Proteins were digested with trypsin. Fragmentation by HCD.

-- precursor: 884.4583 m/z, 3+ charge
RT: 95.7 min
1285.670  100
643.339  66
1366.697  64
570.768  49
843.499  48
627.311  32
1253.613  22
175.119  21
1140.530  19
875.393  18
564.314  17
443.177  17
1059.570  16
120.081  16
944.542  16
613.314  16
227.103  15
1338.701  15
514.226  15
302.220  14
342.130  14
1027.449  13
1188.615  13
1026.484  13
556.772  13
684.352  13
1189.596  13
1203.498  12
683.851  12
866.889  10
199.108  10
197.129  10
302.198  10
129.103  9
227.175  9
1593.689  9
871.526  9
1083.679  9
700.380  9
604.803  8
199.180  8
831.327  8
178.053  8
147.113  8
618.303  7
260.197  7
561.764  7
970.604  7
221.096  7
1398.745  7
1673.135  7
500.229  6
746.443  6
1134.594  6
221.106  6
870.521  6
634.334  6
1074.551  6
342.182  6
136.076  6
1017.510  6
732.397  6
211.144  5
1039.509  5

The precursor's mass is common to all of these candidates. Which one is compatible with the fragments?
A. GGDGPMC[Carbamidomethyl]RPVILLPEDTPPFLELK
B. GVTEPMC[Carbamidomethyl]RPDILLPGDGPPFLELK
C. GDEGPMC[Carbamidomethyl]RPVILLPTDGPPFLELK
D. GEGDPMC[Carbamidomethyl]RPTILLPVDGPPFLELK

A, namely GGDGPMC[Carbamidomethyl]RPVILLPEDTPPFLELK.

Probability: 0.99
Peak annotations: 1285.670 -> y11, 643.339 -> y11 2+, 1366.697 -> b13, 570.768 -> b11 2+, 843.499 -> y7, 627.311 -> b12 2+, 1253.613 -> b12, 1140.530 -> b11, 443.177 -> int PEDT, 1059.570 -> y9, 120.081 -> imm(F), 944.542 -> y8, 227.103 -> int PE, 1338.701 -> a13, 514.226 -> b10 2+, 342.130 -> int PED, 1027.449 -> b10, 1188.615 -> y10, 684.352 -> b13 2+ 13C, 683.851 -> b13 2+, 199.108 -> int TP, 197.129 -> int PV, 129.103 -> y1-H2O, 227.175 -> int IL, 199.180 -> int IL-CO, 831.327 -> b8, 147.113 -> y1, 618.303 -> b12-H2O 2+, 260.197 -> y2, 561.764 -> b11-H2O 2+, 1398.745 -> y12, 746.443 -> y6, 634.334 -> y11-H2O 2+, 342.182 -> int PPF, 211.144 -> int LP